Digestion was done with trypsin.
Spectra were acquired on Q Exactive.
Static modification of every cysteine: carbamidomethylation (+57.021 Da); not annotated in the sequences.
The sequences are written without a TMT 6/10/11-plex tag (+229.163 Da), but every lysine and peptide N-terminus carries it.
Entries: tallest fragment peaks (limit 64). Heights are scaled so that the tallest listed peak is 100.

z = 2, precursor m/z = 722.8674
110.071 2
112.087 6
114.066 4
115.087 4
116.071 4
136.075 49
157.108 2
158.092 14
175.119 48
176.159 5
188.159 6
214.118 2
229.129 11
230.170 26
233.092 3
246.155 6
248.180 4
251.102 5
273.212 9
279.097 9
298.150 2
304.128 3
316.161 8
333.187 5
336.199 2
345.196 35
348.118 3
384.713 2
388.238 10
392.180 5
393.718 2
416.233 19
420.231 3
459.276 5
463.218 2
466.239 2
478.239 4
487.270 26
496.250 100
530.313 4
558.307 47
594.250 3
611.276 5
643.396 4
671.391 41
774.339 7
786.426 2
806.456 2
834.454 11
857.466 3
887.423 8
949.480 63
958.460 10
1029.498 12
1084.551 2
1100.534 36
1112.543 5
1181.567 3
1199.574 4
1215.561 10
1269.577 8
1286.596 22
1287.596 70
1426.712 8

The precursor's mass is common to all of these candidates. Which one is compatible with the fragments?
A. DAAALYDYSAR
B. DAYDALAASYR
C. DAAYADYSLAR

The peptide is DAAALYDYSAR (A).

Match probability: 0.99
What each peak is: 112.087 imm. R-NH3, 136.075 imm. Y, 157.108 y1-H2O, 158.092 y1-NH3, 175.119 y1, 214.118 int AAA, 229.129 y2-NH3, 230.170 cleaved tag, 233.092 int YS-H2O, 246.155 y2, 251.102 int YS, 279.097 int YD, 316.161 y3-NH3, 333.187 y3, 345.196 b1, 388.238 a2, 392.180 int LYD, 416.233 b2, 459.276 a3, 463.218 int ALYD, 478.239 y4-H2O, 487.270 b3, 496.250 y4, 530.313 a4, 558.307 b4, 594.250 y5-NH3, 611.276 y5, 643.396 a5, 671.391 b5, 774.339 y6, 806.456 a6, 834.454 b6, 887.423 y7, 949.480 b7, 958.460 y8, 1029.498 y9, 1084.551 a8, 1100.534 y10, 1112.543 b8, 1181.567 b9-H2O, 1199.574 b9